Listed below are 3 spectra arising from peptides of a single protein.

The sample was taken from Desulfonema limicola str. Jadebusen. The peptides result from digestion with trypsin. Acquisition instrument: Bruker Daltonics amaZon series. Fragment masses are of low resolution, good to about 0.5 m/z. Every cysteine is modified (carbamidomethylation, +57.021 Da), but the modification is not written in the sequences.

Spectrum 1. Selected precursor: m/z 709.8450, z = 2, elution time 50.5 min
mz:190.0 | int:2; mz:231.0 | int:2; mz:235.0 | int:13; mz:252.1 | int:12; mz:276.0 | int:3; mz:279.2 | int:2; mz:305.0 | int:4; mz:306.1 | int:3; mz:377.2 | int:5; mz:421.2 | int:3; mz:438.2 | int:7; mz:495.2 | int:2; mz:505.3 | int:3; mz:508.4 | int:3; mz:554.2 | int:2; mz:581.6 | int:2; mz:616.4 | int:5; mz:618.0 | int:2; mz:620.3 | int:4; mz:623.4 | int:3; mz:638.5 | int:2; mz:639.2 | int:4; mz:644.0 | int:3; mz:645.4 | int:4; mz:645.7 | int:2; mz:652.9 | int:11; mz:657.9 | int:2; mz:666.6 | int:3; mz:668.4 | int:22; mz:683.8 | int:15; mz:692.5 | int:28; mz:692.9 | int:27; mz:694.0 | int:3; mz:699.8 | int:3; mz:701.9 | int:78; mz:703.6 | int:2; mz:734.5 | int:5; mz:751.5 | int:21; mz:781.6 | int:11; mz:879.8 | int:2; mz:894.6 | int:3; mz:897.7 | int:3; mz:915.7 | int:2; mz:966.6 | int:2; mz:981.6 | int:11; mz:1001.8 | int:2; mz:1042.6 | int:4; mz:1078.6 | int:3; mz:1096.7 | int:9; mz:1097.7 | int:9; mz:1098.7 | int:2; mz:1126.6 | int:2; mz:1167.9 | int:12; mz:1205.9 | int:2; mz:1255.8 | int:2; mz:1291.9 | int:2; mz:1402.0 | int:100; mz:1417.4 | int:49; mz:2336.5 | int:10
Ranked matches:
- NHADSLIYQTEK 0.99
Annotation:
b2-NH3: 235.0
b2: 252.1
y3: 377.2
b4-NH3: 421.2
b4: 438.2
y4: 505.3
b5-NH3: 508.4
b6-H2O: 620.3
b6: 638.5
y11-H2O 2+: 644.0
y11 2+: 652.9
y5: 668.4
b7-NH3: 734.5
b7: 751.5
y6: 781.6
y7: 894.6
y8: 981.6
b9: 1042.6
y9-H2O: 1078.6
y9: 1096.7
b10-NH3: 1126.6
y10: 1167.9

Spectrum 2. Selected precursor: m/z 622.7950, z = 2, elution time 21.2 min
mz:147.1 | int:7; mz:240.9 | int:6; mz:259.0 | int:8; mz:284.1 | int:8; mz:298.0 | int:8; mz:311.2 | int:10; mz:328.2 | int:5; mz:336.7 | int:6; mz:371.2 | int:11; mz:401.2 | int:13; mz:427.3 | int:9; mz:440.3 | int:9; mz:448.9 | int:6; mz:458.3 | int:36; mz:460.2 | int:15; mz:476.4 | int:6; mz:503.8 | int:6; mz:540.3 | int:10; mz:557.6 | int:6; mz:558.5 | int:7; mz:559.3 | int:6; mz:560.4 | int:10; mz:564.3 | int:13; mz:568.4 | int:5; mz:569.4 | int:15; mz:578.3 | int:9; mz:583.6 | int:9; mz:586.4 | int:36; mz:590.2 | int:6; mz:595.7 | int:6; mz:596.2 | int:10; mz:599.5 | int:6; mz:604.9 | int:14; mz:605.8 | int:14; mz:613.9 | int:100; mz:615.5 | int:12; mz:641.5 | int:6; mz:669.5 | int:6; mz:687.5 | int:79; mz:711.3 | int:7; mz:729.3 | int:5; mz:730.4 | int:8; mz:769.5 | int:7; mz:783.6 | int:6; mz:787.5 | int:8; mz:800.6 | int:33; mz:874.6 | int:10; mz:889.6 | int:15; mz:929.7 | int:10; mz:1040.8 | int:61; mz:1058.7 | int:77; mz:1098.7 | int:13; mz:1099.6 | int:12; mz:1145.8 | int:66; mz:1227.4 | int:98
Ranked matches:
- VSEELTQSSHK 0.99
Annotation:
y1: 147.1
y2: 284.1
y3: 371.2
y7 2+: 401.2
b4-H2O: 427.3
y4-H2O: 440.3
y4: 458.3
b5-H2O: 540.3
b5: 558.5
y5-H2O: 568.4
y5-NH3: 569.4
y5: 586.4
precursor-H2O 2+: 613.9
b6-H2O: 641.5
y6-H2O: 669.5
y6: 687.5
b7-H2O: 769.5
y7-NH3: 783.6
b7: 787.5
y7: 800.6
b8: 874.6
y8: 929.7
y9: 1058.7
b10: 1098.7
y10: 1145.8

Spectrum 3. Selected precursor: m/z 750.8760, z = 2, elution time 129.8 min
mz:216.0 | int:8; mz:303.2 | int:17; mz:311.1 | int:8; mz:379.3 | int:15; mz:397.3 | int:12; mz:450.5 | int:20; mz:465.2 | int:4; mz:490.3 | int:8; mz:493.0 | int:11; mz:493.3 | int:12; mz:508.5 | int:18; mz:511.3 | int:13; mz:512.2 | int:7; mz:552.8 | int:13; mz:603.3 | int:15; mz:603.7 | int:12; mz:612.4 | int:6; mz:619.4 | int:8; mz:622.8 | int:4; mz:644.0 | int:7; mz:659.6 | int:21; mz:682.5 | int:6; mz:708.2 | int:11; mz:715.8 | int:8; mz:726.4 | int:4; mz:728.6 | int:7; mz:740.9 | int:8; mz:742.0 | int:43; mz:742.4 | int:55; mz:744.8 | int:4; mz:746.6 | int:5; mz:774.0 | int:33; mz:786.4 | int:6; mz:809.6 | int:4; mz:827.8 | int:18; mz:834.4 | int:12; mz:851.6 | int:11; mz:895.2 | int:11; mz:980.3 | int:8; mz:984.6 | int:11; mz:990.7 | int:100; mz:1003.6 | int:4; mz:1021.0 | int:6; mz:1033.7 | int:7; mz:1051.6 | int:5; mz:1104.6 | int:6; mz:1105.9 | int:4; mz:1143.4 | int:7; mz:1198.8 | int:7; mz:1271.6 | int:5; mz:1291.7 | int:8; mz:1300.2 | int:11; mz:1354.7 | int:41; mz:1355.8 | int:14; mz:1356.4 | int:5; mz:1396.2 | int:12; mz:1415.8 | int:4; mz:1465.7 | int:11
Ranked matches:
- (-17.03)-QAITNPENTVFGVK 0.99
Annotation:
y3: 303.2
b4-H2O: 379.3
b4: 397.3
y4: 450.5
b5-H2O: 493.3
b5: 511.3
y10 2+: 552.8
y11 2+: 603.3
precursor-H2O 2+: 742.0
y7-H2O: 746.6
b8-NH3: 834.4
b8: 851.6
y9: 990.7
b10-H2O: 1033.7
b10: 1051.6
y10: 1104.6
b11: 1198.8
b13: 1354.7
b13 isotope: 1355.8

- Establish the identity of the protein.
  Chaperone protein DnaK (dnaK, A0A975GEU7).

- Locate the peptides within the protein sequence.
  QAITNPENTVFGVK (57-70), NHADSLIYQTEK (532-543), VSEELTQSSHK (582-592).

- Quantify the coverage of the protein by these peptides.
  Out of 641 residues, 37; that is 6%.